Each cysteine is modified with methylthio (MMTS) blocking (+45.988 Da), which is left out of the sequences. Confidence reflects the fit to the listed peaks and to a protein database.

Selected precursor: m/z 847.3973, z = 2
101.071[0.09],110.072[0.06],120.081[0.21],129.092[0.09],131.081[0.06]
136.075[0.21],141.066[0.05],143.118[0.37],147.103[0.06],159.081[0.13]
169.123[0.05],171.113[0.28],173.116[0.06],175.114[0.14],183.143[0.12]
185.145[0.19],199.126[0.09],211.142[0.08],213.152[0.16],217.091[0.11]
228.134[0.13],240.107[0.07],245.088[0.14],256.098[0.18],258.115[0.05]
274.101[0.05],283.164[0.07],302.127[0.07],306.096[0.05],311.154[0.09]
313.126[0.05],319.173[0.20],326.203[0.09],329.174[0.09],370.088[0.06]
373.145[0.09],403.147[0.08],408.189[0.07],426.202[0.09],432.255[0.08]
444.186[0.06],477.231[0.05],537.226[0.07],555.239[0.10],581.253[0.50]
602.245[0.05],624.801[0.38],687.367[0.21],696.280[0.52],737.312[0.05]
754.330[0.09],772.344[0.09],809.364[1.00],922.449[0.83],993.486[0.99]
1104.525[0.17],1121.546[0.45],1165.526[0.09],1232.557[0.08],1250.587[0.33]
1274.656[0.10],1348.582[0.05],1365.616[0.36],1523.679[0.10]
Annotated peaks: y3 +GSR at 319.173, y4 +L at 432.255, y5 +C at 581.253, y6 +D at 696.280, y7 +I at 809.364, y8 +I at 922.449, y9 +A at 993.486, y10 +Q at 1121.546, y11 +E at 1250.587, y12 +D at 1365.616, y14 +GT at 1523.679, b2 +GL at 171.113, b3 +G at 228.134, b8 at 772.344, y10-NH3 at 1104.525, y12-NH3 at 1348.582, b5-H2O at 426.202, b6-H2O at 555.239, b8-H2O at 754.330, a2 at 143.118, int. GTD at 274.101, int. GTDE at 403.147, imm. Q at 101.071
Peptide: GLGTDEQAIIDCLGSR
Est. probability: 99%
Formula: C68H116N20O26S2
Error: -0.6 ppm
Backbone bonds with an ion: 12 of 15
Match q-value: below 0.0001
Measured neutral mass: 1692.780 Da
Order not shown by the fragments: G1-L2, G14-R16

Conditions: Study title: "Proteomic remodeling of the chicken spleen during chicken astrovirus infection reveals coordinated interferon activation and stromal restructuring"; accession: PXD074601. Species of origin: Gallus gallus. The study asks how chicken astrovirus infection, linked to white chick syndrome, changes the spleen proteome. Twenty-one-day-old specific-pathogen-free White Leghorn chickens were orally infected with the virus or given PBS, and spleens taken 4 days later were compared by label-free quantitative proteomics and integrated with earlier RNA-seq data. Sample conditions: strain: specific-pathogen-free White Leghorn; material: spleen; time: 4 days post-infection. The sample was digested using trypsin. The data come from Q Exactive.